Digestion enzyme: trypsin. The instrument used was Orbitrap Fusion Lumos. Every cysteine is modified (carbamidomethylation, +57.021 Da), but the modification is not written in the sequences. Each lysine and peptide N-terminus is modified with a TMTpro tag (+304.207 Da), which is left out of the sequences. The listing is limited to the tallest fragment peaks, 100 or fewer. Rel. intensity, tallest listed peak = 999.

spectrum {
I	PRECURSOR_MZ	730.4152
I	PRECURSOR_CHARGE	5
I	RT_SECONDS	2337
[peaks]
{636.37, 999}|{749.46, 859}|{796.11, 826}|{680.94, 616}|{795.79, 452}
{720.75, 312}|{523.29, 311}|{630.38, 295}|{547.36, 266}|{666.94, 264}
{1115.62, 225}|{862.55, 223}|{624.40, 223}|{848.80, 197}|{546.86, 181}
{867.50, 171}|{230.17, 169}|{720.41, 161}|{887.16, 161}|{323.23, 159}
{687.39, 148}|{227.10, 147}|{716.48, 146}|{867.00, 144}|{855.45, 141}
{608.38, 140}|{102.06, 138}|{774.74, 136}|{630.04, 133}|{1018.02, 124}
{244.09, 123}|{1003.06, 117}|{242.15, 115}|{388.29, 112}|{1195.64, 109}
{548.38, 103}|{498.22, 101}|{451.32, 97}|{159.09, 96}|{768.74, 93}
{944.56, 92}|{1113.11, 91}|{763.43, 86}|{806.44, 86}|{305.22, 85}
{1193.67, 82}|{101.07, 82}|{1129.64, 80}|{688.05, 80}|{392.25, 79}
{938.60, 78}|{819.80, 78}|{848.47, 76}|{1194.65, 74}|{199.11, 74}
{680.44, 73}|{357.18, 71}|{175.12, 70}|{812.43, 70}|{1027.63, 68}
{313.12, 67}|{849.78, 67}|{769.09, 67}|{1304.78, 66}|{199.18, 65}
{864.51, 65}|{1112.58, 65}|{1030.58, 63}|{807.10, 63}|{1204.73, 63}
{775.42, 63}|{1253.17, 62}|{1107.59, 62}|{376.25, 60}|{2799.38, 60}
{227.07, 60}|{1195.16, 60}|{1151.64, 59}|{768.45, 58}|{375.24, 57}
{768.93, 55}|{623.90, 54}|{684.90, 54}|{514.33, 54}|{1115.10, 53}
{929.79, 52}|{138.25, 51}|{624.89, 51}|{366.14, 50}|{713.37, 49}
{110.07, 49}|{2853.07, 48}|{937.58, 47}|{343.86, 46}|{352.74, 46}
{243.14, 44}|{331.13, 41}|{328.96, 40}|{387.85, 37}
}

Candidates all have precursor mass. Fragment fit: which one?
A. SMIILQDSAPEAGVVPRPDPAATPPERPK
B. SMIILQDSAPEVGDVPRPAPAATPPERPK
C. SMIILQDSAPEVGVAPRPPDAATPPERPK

Option: B; peptide: SMIILQDSAPEVGDVPRPAPAATPPERPK. Number of matched b and y ions: 13 for A, 18 for B and 15 for C.

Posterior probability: 0.90
Labelled peaks: 451.32: y1 | 548.38: y2 | 352.74: y3²⁺ | 1027.63: y6 | 768.45: y12²⁺ | 944.56: y15²⁺ | 630.04: y15³⁺ | 1030.58: y17²⁺ | 687.39: y17³⁺ | 720.41: y18³⁺ | 763.43: y19³⁺ | 795.79: y20³⁺ | 848.47: y22³⁺ | 392.25: b1 | 523.29: b2 | 636.37: b3 | 749.46: b4 | 862.55: b5 | 608.38: a3 | 313.12: int QDS-H2O | 331.13: int QDS | 357.18: int LQD | 498.22: int PEVGD | 101.07: Q immonium | 102.06: E immonium | 305.22: tag ion | 630.38: y15³⁺+i | 720.75: y18³⁺+i | 796.11: y20³⁺+i | 848.80: y22³⁺+i